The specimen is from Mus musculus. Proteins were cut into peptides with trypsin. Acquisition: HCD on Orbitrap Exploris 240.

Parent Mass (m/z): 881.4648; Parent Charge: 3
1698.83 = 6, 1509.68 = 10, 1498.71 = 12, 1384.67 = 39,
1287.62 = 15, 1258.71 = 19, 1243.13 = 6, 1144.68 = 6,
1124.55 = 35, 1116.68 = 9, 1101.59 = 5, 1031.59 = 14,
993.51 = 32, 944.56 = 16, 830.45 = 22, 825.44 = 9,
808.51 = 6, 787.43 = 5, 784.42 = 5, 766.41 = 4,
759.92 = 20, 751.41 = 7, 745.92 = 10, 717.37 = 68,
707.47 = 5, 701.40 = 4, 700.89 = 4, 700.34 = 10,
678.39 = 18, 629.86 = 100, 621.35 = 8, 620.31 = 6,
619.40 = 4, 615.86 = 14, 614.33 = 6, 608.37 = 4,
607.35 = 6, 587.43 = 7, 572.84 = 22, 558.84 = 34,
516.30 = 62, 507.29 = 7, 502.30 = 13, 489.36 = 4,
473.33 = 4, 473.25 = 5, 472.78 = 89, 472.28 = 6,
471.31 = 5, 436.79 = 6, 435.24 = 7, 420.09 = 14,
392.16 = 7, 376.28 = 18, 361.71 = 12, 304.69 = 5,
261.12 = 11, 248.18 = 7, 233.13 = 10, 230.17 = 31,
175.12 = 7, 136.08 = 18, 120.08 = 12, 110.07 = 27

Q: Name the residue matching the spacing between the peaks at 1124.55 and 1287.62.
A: Spacing 163.07 -> tyrosine (Y), residue mass 163.06.

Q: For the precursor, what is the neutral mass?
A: First m/z − 1.00728, then × 3: 2641.373 Da.

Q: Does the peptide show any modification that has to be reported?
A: Yes. Modification(s): a TMT 6/10/11-plex tag on the N-terminus and a TMT 6/10/11-plex tag on K1.

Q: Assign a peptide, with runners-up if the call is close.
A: [TMT6plex]-K[TMT6plex]NQDSINPYMYLPFGSGPR
Reliability: secure

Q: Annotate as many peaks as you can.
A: immonium F = 120.08, immonium Y = 136.08, y1 = 175.12, cleaved tag = 230.17, int PY-CO = 233.13, int PY = 261.12, int PYM = 392.16, b4++ = 472.78, y5 = 473.25, b5-H2O++ = 507.29, b5++ = 516.30, b6++ = 572.84, b1 = 587.43, y6 = 620.31, b7-NH3++ = 621.35, b7++ = 629.86, b8++ = 678.39, y7-NH3 = 700.34, y7 = 717.37, b9-NH3++ = 751.41, b9++ = 759.92, b10++ = 825.44, y8 = 830.45, b4 = 944.56, y9 = 993.51, b5 = 1031.59, a6 = 1116.68, y10 = 1124.55, b6 = 1144.68, b7 = 1258.71, y11 = 1287.62, y12 = 1384.67, y13 = 1498.71, y15 = 1698.83

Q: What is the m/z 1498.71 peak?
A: Assignment for m/z 1498.71: y13, i.e. the last 13 residues (NPYMYLPFGSGPR), charge 1+.

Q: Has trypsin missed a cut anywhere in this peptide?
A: Missed sites: 1, after K1.

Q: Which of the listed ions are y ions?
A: y1, y5, y6, y7, y8, y9, y10, y11, y12, y13 and y15.

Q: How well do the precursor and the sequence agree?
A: Expected m/z 881.4649; deviation -0.1 ppm.